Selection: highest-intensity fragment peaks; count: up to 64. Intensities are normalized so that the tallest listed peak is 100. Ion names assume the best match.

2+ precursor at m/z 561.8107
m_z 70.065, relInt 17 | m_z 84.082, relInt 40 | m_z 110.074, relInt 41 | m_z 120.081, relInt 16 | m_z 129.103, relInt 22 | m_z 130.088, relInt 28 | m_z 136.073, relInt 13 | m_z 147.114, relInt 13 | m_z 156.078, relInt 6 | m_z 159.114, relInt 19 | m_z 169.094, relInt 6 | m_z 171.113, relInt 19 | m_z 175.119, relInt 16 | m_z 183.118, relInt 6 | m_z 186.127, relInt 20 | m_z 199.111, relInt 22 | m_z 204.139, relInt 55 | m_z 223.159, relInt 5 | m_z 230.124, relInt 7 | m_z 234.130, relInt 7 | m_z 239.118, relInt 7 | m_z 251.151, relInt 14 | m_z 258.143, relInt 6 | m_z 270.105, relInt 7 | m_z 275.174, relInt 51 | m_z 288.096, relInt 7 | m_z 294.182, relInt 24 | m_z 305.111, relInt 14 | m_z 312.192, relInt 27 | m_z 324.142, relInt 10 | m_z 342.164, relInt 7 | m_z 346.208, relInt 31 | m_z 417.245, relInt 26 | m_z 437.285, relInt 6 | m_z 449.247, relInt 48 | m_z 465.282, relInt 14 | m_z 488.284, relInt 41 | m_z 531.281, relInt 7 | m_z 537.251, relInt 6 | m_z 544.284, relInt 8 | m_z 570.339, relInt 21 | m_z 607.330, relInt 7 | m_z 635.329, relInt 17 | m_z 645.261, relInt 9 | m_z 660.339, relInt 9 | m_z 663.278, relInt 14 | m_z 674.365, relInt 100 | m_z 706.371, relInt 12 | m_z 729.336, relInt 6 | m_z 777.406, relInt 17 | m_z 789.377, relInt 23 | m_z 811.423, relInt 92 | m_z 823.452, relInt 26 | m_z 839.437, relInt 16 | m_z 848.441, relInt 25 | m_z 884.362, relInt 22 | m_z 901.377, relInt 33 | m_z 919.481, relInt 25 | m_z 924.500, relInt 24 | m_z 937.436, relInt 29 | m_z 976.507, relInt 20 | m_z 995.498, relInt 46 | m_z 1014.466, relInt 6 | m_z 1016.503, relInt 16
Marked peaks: 147.114 is y1, 275.174 is y3, 346.208 is y4, 417.245 is y5, 488.284 is y6, 674.365 is y7, 811.423 is y8, 924.500 is y9, 199.111 is b2, 312.192 is b3, 449.247 is b4, 635.329 is b5, 706.371 is b6, 777.406 is b7, 848.441 is b8, 919.481 is b9, 976.507 is b10, 129.103 is y1-H2O, 130.088 is y1-NH3, 258.143 is y3-NH3, 294.182 is b3-H2O, 171.113 is a2, 251.151 is LH internal, 70.065 is Imm-P, 84.082 is Imm-K-NH3, 110.074 is Imm-H
Rank 1: TPLHWAAAAGK - confident, 99%
Formula: C52H79N15O13 | Precursor mass error: +7.7 ppm | Matched intensity: 59% | Bond coverage: 9 of 10 | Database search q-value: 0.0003 | From protein: Ankyrin repeat domain-containing protein 55 (ANKRD55, Q3KP44) | Residues: 267-277 | Taxon: Homo sapiens | Residues the ladder does not order: T1-P2

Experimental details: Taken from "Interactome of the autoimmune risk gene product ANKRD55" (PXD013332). Taxonomy: Homo sapiens. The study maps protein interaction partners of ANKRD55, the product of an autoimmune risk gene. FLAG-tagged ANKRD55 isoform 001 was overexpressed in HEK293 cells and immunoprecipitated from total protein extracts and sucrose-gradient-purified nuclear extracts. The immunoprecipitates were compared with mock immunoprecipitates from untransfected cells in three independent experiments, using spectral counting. Digested with trypsin. MS2 fragmentation method: CID.